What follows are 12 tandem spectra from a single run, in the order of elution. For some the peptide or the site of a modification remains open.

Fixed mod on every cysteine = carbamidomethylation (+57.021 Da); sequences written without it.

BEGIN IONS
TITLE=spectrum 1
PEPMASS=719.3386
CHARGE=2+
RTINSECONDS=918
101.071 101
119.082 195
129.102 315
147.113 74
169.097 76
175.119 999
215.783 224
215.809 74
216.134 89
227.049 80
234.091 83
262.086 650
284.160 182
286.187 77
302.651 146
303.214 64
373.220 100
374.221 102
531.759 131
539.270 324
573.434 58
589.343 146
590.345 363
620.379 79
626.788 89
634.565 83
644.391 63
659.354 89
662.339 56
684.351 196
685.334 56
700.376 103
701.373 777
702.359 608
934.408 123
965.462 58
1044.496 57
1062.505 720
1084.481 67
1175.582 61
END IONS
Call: TCIPSSETREEK via the M+1 peak [0.90]
Peak assignments: 1062.51 (y9) | 262.09 (b2) | 129.10 (y1-H2O) | 531.76 (y9^2) | 234.09 (a2) | 147.11 (y1) | 1175.58 (y10) | 965.46 (y8) | 1044.50 (y9-H2O) | 662.34 (y5)

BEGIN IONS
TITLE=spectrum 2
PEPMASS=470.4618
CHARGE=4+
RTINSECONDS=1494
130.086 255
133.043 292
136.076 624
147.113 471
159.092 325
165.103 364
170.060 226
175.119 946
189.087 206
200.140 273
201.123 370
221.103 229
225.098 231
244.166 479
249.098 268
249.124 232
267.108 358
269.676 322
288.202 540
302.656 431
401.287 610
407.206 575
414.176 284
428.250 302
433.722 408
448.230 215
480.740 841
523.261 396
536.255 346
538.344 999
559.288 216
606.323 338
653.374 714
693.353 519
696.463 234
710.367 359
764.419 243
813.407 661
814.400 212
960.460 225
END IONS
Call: FEHSSNSEFCDHLLR via the M+1 peak [0.99]
Peak assignments: 538.34 (y4) | 175.12 (y1) | 480.74 (y7^2) | 653.37 (y5) | 813.41 (y6) | 401.29 (y3) | 407.21 (y6^2) | 288.20 (y2) | 267.11 (int(EH)) | 536.26 (y8-H2O^2) | 269.68 (y4^2) | 133.04 (immonium C(cam)) | 414.18 (b3) | 249.10 (int(EH-H2O)) | 249.12 (a2) | 225.10 (int(HS))

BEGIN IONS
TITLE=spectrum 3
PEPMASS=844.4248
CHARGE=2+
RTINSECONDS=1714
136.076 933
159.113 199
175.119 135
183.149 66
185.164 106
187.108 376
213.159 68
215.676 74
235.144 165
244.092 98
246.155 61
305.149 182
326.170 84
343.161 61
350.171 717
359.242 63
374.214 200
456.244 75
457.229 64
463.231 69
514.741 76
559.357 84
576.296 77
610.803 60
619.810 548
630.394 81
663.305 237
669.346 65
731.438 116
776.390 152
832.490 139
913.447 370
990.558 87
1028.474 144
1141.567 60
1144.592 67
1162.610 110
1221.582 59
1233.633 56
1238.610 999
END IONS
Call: SVYVPLDHLSSDQAR via the M+1 peak [0.99]
Peak assignments: 1238.61 (y11) | 136.08 (immonium Y) | 350.17 (b3) | 619.81 (y11^2) | 187.11 (b2) | 913.45 (y8) | 663.31 (y6) | 374.21 (y3) | 159.11 (a2) | 776.39 (y7) | 1028.47 (y9) | 175.12 (y1) | 244.09 (int(DQ)) | 326.17 (int(PLD)) | 514.74 (y9^2) | 463.23 (int(PLDH)) | 669.35 (y12^2) | 457.23 (y8^2) | 246.16 (y2) | 610.80 (y11-H2O^2) | 1141.57 (y10) | 1221.58 (y11-NH3)

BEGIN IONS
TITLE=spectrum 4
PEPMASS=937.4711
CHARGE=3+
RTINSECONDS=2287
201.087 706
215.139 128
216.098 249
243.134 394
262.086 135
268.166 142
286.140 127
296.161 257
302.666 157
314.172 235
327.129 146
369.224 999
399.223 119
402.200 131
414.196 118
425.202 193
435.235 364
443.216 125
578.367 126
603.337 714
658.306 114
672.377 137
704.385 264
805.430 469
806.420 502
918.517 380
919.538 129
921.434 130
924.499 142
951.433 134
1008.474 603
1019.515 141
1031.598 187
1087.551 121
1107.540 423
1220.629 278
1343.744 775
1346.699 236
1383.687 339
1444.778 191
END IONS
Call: EALESQITCFGQTPSQLLTTPHPPR via the M+2 peak [0.99]
Peak assignments: 369.22 (y3) | 1343.74 (y12) | 603.34 (y5) | 201.09 (b2) | 805.43 (y7) | 243.13 (int(LE)) | 918.52 (y8) | 704.39 (y6) | 296.16 (b3-H2O) | 216.10 (int(SQ)) | 314.17 (b3) | 425.20 (b4-H2O) | 1444.78 (y13) | 1031.60 (y9) | 1019.52 (y18^2) | 672.38 (y12^2) | 262.09 (int(TC)) | 215.14 (int(IT)) | 286.14 (int(TPS)) | 443.22 (b4) | 414.20 (int(QTPS)) | 658.31 (b6)

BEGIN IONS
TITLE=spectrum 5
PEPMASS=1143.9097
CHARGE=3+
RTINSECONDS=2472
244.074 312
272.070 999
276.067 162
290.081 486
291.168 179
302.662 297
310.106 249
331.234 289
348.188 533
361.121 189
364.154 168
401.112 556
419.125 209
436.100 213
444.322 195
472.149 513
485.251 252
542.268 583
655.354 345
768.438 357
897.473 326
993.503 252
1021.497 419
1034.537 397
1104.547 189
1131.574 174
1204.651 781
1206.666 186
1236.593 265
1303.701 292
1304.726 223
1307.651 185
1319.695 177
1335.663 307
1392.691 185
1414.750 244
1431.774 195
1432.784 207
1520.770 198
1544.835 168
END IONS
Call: DKDRETYITNVGQSFEIQVGLHELLGHGSGK via the M+2 peak [0.50]; DKDRETYITNVGQ(deam)SFEIQVGLHELLGHGSGK via the M+1 peak [0.45]
Either deamidation, or the instrument picked a heavier isotope.
Peak assignments under the best match: 1204.65 (y12) | 542.27 (y6) | 348.19 (y4) | 1021.50 (b8) | 1034.54 (y10) | 768.44 (y8) | 655.35 (y7) | 897.47 (y9) | 1335.66 (b11) | 1303.70 (y13) | 1236.59 (b10) | 485.25 (y5) | 993.50 (a8) | 1414.75 (y14-NH3) | 1432.78 (y14 M+1) | 1431.77 (y14) | 1104.55 (b9-H2O) | 1392.69 (b12) | 291.17 (y3) | 364.15 (int(SFE)) | 1544.84 (y15)

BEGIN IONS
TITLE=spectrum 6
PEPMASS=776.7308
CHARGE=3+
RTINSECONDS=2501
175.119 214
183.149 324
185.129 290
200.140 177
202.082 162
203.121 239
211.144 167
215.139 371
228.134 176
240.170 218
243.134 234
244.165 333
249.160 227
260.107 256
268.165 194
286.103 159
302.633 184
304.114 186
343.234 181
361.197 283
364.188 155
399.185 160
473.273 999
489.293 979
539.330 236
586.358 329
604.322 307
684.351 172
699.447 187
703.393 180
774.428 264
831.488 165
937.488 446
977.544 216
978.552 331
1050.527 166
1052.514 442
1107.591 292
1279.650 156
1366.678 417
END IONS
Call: GPITDSLYISNLDYAVDWRK via the M+2 peak [0.99]
Peak assignments: 489.29 (y3) | 937.49 (y7) | 1052.51 (y8) | 1366.68 (y11) | 604.32 (y4) | 774.43 (y6) | 240.17 (a3) | 268.17 (b3) | 304.11 (int(TDS)) | 703.39 (y5) | 684.35 (b7) | 286.10 (int(TDS-H2O)) | 1279.65 (y10) | 364.19 (int(SLY))

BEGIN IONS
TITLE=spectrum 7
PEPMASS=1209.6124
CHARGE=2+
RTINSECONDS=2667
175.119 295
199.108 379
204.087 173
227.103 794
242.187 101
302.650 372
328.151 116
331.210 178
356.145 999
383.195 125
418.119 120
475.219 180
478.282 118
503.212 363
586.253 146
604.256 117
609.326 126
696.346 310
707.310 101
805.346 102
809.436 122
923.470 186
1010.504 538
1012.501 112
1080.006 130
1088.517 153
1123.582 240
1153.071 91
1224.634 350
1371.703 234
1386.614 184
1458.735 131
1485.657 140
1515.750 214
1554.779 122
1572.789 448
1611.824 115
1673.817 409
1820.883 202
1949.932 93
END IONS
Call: LKPEEFTGGSFTLSNLSMFGVR via the M+1 peak [0.99]
Peak assignments: 356.15 (int(PEE)) | 227.10 (int(PE)) | 1010.50 (y9) | 1572.79 (y15) | 1673.82 (y16) | 199.11 (int(PE-CO)) | 503.21 (int(PEEF)) | 1224.63 (y11) | 696.35 (y6) | 175.12 (y1) | 1123.58 (y10) | 1371.70 (y12) | 1515.75 (y14) | 1820.88 (y17) | 923.47 (y8) | 331.21 (y3) | 1088.52 (y20^2) | 1458.74 (y13) | 1080.01 (y20-NH3^2) | 609.33 (y5) | 1554.78 (y15-H2O) | 809.44 (y7) | 478.28 (y4) | 604.26 (int(PEEFT)) | 242.19 (b2) | 1949.93 (y18)

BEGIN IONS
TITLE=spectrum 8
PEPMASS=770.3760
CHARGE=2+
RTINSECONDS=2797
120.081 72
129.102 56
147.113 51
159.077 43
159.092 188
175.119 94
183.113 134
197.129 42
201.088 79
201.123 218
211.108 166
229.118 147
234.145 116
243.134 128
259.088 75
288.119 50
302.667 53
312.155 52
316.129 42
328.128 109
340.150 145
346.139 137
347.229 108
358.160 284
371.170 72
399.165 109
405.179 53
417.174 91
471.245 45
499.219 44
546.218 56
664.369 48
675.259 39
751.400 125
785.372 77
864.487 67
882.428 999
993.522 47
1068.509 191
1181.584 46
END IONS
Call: EVELWPGFGMAFR via the M+1 peak [0.99]
Peak assignments: 882.43 (y8) | 358.16 (b3) | 201.12 (a2) | 1068.51 (y9) | 159.09 (immonium W) | 211.11 (b2-H2O) | 229.12 (b2) | 340.15 (b3-H2O) | 243.13 (int(EL)) | 175.12 (y1) | 785.37 (y7) | 120.08 (immonium F) | 1181.58 (y10) | 471.25 (b4)

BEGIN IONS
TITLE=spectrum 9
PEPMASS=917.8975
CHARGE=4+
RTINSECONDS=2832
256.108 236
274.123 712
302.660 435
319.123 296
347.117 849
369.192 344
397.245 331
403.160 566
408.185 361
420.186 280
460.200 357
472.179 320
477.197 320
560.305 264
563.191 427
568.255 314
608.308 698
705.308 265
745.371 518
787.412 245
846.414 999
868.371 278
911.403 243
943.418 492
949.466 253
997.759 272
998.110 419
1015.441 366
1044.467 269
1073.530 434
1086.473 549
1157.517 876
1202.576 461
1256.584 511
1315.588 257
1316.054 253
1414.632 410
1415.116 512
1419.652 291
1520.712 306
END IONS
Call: SEWCIYPTYDYTHCLCDSIENITHSLCTK via the M+2 peak [0.90]
Peak assignments: 846.41 (y7) | 347.12 (int(WC)) | 274.12 (int(CI)) | 608.31 (y5) | 403.16 (b3) | 1086.47 (y18-NH3^2) | 745.37 (y6) | 943.42 (y23^3) | 1202.58 (y10) | 1073.53 (y9) | 563.19 (b4) | 1414.63 (y23^2) | 408.19 (y3) | 460.20 (int(WCI)) | 477.20 (int(PTYD)) | 319.12 (int(WC-CO)) | 997.76 (y24^3) | 1044.47 (y17^2) | 1315.59 (y21^2)

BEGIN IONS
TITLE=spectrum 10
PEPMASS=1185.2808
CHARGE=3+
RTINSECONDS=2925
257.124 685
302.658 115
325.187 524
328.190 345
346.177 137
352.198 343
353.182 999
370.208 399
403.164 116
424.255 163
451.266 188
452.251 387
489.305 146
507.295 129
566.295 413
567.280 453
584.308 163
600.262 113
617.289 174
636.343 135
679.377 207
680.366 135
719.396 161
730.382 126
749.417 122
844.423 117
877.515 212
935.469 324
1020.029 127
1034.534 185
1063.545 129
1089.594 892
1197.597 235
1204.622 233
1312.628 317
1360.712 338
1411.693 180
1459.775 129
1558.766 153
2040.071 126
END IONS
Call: QQIVDISTNTNVISPFTSFVGVDPDKIENFVK via the M+2 peak [0.75]; QQIVDISTNTN(deam)VISPFTSFVGVDPDKIENFVK via the M+1 peak [0.10]; QQIVDISTN(deam)TNVISPFTSFVGVDPDKIENFVK via the M+1 peak [0.05]
Either deamidation, or the instrument picked a heavier isotope.
Peak assignments under the best match: 353.18 (b3-NH3) | 1089.59 (y9) | 257.12 (b2) | 567.28 (b5-NH3) | 566.30 (b5-H2O) | 370.21 (b3) | 452.25 (b4-NH3) | 352.20 (b3-H2O) | 1360.71 (y12) | 1204.62 (y10) | 877.52 (y7) | 679.38 (b6-H2O) | 451.27 (b4-H2O) | 584.31 (b5) | 346.18 (int(PFT)) | 680.37 (b6-NH3) | 507.30 (y4) | 1063.55 (y19^2) | 1459.78 (y13) | 1020.03 (y18^2) | 749.42 (y6)

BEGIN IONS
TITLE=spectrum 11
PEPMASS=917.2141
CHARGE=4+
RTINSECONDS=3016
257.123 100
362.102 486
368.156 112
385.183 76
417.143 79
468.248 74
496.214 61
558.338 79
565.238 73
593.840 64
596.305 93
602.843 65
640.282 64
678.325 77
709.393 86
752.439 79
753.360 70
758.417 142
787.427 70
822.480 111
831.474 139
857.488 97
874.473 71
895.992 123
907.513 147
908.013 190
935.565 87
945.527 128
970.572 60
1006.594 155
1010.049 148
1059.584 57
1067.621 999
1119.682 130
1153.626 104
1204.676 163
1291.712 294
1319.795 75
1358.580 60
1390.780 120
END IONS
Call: MDDMLNMSGHLLSTVEVESALVSHPLVAEAAAVAR via the M+2 peak [0.90]
Peak assignments: 1067.62 (y11) | 362.10 (b3) | 1291.71 (y13) | 1204.68 (y12) | 1010.05 (y20^2) | 758.42 (y8) | 831.47 (y17^2) | 945.53 (y19^2) | 895.99 (y18^2) | 1390.78 (y14) | 1153.63 (y23^2) | 857.49 (y9) | 558.34 (y6) | 752.44 (y15^2) | 602.84 (y12^2) | 593.84 (y12-H2O^2) | 1358.58 (b12) | 970.57 (y10) | 1059.58 (y21^2)

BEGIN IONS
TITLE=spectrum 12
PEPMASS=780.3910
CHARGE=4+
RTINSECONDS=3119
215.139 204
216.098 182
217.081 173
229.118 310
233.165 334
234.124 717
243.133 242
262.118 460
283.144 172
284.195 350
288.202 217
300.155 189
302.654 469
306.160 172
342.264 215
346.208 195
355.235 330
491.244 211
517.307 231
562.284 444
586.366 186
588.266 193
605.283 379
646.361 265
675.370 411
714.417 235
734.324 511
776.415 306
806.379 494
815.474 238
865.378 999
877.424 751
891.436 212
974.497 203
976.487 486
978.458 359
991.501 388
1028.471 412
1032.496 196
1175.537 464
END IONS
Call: NFNSEVNTTFIEDLKNFLNTTLSEAQK via the M+1 peak [0.55]
Peak assignments: 234.12 (a2) | 262.12 (b2) | 562.28 (y5) | 675.37 (y6) | 991.50 (y9) | 776.42 (y7) | 346.21 (y3)

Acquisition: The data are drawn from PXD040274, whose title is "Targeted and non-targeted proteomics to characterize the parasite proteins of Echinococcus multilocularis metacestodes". Taxon: Echinococcus multilocularis. The study characterises the proteome of in vitro grown Echinococcus multilocularis metacestodes, comparing vesicle tissue, vesicle fluid and conditioned culture medium, plus vesicle fluid from infected mice, and uses targeted proteomics to follow uptake of HA-tagged antigen B subunits. Sample details: material: metacestode vesicle tissue; method: nanoLC C18, Q Exactive, data-dependent label-free. Protease used: trypsin. Note that fragmentation was by HCD.